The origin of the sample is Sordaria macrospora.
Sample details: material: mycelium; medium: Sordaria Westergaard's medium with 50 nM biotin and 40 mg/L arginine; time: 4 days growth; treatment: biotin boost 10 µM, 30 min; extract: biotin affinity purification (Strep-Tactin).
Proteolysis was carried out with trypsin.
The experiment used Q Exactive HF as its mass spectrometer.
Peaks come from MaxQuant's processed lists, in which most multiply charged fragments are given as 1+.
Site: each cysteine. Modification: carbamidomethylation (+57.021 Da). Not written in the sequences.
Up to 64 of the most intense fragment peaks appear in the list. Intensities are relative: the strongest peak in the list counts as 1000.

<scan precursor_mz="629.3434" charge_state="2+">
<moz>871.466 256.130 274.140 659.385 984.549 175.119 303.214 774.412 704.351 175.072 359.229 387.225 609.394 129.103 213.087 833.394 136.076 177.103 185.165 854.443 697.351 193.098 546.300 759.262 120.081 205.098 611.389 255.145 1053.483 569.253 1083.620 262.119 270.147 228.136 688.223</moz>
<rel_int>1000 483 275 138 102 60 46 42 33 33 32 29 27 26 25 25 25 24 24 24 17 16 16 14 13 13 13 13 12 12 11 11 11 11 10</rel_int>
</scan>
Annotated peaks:
  175.07 b2+
  175.12 y1+
  213.09 int. PD
  228.14 int. LN
  256.13 b3-H2O+
  274.14 b3+
  303.21 y2+
  359.23 a4+
  387.23 b4+
  546.30 y4+
  659.39 y5+
  697.35 int. PDLNEK
  774.41 y6+
  854.44 y7-NH3+
  871.47 y7+
  984.55 y8+
  1083.62 y9+
Putative peptide: SSVIPDLNEKR
Estimated confidence: 99%
Monoisotopic mass: 1256.6725 Da | Precursor error: -0.2 ppm | Intensity explained: 88% | Cleavages seen: 8 of 10 | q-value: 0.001 | Stretches of unproven order: N8-E9